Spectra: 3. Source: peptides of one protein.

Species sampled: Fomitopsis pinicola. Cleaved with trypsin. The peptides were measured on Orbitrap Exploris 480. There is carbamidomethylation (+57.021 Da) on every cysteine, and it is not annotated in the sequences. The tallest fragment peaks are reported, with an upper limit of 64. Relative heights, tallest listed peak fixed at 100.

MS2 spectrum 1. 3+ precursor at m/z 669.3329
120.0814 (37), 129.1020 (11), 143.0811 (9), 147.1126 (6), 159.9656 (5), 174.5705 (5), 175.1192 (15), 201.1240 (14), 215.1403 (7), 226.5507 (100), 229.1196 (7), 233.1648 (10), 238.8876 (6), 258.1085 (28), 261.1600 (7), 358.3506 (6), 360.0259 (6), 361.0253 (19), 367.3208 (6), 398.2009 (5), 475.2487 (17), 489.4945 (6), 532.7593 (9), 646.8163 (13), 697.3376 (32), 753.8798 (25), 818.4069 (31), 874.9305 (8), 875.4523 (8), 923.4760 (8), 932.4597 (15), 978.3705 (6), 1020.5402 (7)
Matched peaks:
- 175.12: y1
- 475.25: y7(2+)
- 532.76: y8(2+)
- 646.82: y10(2+)
- 697.34: y11(2+)
- 753.88: y12(2+)
- 818.41: y13(2+)
- 932.46: y15(2+)
- 143.08: b2
- 258.11: b3
- 201.12: int. DI-28
- 215.14: int. LT
- 229.12: int. DI
- 120.08: imm. F
Candidates, best first: {"AADIELTIDDFQEVRDR": "near certain, 99%"}

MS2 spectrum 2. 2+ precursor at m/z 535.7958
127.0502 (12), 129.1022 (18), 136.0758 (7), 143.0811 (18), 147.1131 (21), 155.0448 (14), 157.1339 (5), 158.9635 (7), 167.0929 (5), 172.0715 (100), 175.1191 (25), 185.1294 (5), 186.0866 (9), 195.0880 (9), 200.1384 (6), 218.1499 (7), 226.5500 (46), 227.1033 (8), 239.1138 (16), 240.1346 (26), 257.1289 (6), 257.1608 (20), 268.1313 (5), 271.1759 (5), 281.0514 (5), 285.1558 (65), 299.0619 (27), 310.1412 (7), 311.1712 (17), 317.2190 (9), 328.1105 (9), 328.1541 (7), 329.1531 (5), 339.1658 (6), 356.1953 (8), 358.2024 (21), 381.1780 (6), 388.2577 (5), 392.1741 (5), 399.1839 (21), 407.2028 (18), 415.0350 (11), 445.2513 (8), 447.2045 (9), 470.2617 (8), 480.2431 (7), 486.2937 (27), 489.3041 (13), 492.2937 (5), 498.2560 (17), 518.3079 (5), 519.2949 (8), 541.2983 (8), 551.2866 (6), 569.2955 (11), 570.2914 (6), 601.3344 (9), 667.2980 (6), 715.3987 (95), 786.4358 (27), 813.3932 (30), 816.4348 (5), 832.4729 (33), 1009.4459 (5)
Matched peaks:
- 147.11: y1
- 218.15: y2
- 317.22: y3
- 388.26: y4
- 489.30: y5
- 715.40: y7
- 358.20: y7(2+)
- 786.44: y8
- 172.07: b2
- 285.16: b3
- 356.20: b4
- 129.10: y1-18
- 200.14: y2-18
- 155.04: b2-17
- 268.13: b3-17
- 339.17: b4-17
- 257.16: a3
- 157.13: int. LA-28
- 185.13: int. LA
- 227.10: int. PE
- 498.26: int. PETAV
- 569.30: int. PETAVA
Candidates, best first: {"GNLAPETAVAK": "near certain, 99%"}

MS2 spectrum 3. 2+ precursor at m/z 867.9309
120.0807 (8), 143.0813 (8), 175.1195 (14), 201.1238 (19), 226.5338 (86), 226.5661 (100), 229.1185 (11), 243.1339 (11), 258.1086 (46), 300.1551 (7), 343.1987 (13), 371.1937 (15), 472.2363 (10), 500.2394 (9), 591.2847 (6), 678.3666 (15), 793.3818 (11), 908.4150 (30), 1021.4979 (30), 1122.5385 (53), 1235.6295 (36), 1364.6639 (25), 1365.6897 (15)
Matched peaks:
- 175.12: y1
- 678.37: y5
- 793.38: y6
- 908.42: y7
- 1021.50: y8
- 1122.54: y9
- 1235.63: y10
- 1364.66: y11
- 143.08: b2
- 258.11: b3
- 371.19: b4
- 500.24: b5
- 343.20: a4
- 201.12: int. DI-28
- 229.12: int. DI
- 243.13: int. IE
- 300.16: int. ADI
- 120.08: imm. F
Candidates, best first: {"AADIELTIDDFQEVR": "near certain, 99%"}

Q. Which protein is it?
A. dihydroxy-acid dehydratase (FOMPIDRAFT_1021759, S8EMA7, Fomitopsis schrenkii).

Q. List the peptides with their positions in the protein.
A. AADIELTIDDFQEVR (315-329), AADIELTIDDFQEVRDR (315-331), GNLAPETAVAK (417-427).

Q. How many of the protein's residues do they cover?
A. 28 of 594 residues (5%).